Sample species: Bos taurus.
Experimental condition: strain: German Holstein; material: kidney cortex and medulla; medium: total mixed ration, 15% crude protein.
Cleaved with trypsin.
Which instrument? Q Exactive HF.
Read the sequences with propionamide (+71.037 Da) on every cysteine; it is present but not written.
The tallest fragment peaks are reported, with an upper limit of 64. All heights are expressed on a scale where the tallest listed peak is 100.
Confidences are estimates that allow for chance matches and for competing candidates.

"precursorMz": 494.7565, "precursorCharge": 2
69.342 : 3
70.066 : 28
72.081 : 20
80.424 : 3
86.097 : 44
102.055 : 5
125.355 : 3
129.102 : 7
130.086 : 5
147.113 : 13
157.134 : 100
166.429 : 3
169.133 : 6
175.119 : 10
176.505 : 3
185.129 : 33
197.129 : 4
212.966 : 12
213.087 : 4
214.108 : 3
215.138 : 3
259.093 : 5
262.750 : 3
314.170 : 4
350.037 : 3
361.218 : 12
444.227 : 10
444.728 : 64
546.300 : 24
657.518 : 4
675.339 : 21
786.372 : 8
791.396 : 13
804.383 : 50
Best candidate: AIEEGQSVR - 0.99
Modified residues: none
Precursor mass error: -0.1 ppm
Backbone bonds with an ion: 5 of 8
Order not fixed by the main ion series: A1-I2, G5-Q6, S7-V8
Annotation: 157.13 is a2 | 804.38 is y7 | 86.10 is imm. L/I | 185.13 is b2 | 546.30 is y5 | 675.34 is y6 | 72.08 is imm. V | 361.22 is y3 | 175.12 is y1 | 786.37 is y7-H2O | 259.09 is internal EE | 102.06 is imm. E | 314.17 is b3